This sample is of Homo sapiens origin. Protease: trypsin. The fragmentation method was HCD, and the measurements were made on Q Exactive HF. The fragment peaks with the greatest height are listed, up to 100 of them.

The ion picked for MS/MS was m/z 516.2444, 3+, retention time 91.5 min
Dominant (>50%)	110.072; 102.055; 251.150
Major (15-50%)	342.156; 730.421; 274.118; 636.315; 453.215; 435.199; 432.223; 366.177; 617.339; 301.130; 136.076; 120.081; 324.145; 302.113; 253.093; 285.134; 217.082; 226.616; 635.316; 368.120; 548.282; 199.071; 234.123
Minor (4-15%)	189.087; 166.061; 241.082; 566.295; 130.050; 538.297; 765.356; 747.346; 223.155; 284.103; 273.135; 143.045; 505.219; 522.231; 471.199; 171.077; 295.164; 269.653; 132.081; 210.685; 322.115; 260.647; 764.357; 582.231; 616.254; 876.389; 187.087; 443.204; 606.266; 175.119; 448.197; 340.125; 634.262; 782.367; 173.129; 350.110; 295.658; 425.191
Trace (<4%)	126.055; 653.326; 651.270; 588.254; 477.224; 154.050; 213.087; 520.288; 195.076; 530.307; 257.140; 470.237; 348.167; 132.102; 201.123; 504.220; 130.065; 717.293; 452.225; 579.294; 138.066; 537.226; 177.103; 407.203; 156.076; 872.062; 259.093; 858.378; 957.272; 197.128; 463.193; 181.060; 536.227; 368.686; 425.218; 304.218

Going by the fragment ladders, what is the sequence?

The precursor's neutral mass is 1545.711 Da, given m/z 516.2444 and charge 3+.

Start at 19.018 (water plus a proton) and follow the y series from the C-terminus:
y1 132.102: +113.084 = L/I
y2 295.164: +163.062 = Y
y3 432.223: +137.059 = H
y4 579.294: +147.071 = F
y5 636.315: +57.021 = G
y6 765.356: +129.041 = E
From the last y ion up to MH+: 781.36 = residues left unassigned

b ladder, starting at 1.007 for a proton, read from the N-terminus:
b2 251.150: +250.143 = a gap that may be H + L/I (this step gives no order)
b3 366.177: +115.027 = D
b5 566.295: +200.118 = a gap that may be L/I + S, or T + V (this step gives no order)
b6 653.326: +87.031 = S
b7 782.367: +129.041 = E

Together the steps give [250.143]D[200.118]SEEGFHYL, with each open stretch written as its mass. Each L may be isoleucine.

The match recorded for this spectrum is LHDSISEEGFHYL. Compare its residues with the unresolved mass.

The gap of 250.143 is LH, calculated 250.143.
The gap of 200.118 is SI, calculated 200.116.
Its calculated mass is 1545.710 Da, and the precursor gives 1545.711.

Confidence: very high, 99%
Explained peaks: 102.055 [imm. E], 110.072 [imm. H], 120.081 [imm. F], 132.102 [y1], 136.076 [imm. Y], 223.155 [a2], 251.150 [b2], 295.164 [y2], 322.115 [int. HDS-H2O], 340.125 [int. HDS], 342.156 [int. GFH], 348.167 [b3-H2O], 366.177 [b3], 432.223 [y3], 435.199 [b4-H2O], 448.197 [int. FHY], 471.199 [int. EGFH], 505.219 [int. GFHY], 538.297 [a5], 548.282 [b5-H2O], 566.295 [b5], 579.294 [y4], 635.316 [b6-H2O], 636.315 [y5], 653.326 [b6], 747.346 [y6-H2O], 764.357 [b7-H2O], 765.356 [y6], 782.367 [b7], 876.389 [y7-H2O]